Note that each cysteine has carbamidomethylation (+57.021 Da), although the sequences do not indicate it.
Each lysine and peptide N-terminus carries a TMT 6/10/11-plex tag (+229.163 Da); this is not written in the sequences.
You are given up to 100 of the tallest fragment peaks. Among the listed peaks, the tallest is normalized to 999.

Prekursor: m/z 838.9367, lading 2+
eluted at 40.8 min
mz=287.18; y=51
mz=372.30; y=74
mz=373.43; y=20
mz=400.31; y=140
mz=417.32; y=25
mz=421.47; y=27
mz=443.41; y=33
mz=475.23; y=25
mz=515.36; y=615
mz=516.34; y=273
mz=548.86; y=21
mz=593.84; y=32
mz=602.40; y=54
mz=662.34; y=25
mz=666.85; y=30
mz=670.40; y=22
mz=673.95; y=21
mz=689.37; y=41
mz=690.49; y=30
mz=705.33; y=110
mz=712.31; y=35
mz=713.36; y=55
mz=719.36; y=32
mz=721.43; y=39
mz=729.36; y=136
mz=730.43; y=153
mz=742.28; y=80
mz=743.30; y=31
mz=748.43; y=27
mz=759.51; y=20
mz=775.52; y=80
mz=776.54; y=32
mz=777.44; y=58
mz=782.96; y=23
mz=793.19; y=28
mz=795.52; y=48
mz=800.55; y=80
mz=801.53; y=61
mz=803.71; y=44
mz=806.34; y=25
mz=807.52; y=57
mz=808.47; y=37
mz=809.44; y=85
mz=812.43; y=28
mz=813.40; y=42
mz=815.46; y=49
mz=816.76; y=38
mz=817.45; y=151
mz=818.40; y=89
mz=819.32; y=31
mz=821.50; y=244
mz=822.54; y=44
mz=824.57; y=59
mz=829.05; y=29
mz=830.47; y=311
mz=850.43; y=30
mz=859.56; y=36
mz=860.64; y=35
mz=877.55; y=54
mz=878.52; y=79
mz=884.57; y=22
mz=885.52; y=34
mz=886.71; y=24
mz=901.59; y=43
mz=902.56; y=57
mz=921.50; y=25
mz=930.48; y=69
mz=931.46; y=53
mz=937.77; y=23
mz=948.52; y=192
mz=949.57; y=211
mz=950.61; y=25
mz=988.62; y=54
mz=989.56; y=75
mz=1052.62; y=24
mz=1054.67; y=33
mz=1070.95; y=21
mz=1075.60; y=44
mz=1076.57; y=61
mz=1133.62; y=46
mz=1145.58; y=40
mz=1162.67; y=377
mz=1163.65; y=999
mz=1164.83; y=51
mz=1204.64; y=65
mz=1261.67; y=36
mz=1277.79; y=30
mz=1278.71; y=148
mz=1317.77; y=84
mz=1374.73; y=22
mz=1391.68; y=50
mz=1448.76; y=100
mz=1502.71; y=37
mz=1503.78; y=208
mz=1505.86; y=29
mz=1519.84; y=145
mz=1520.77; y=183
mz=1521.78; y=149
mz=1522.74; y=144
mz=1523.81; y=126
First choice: GLDSSSTAPSALGER
How sure: secure
PTMs: only the fixed ones
Elemental formula: C66[13C]4H118N19[15N]O27
Calculated monoisotopic mass: 1675.8580 Da
Error: +0.5 ppm
Intensity explained: 29%
Cleavages seen: 8 of 14
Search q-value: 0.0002
From protein: Period circadian protein homolog 1 (PER1, O15534)
Residues: 806-820
Peak identities: 515.36 [b3], 1162.67 [y12], 516.34 [b3 M+1], 948.52 [b8], 400.31 [b2], 729.36 [y7], 800.55 [y8], 372.30 [a2], 930.48 [b8-H2O], 877.55 [b7], 602.40 [b4], 988.62 [y10], 1075.60 [y11], 901.59 [y9], 689.37 [b5], 1145.58 [y12-NH3], 1502.71 [b14], 859.56 [b7-H2O], 748.43 [a6], 884.57 [y9-NH3]

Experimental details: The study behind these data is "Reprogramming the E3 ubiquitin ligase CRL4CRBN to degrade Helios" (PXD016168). The sample was taken from Homo sapiens. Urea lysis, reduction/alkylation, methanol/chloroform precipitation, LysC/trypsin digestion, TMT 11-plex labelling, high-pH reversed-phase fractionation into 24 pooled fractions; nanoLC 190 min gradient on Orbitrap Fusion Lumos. Conditions of this sample: run type: fraction series; strain: Jurkat; material: cells; health: T-cell acute lymphoblastic leukemia cell line; time: 4 hours; tmt channels: vehicle (DMSO) x3, ALV1 1 µM, ALV2 1 µM; fraction: 15. Digestion: trypsin. Instrument: Orbitrap Fusion Lumos (fragmentation by CID). Fragment masses are of low resolution, good to about 0.5 m/z.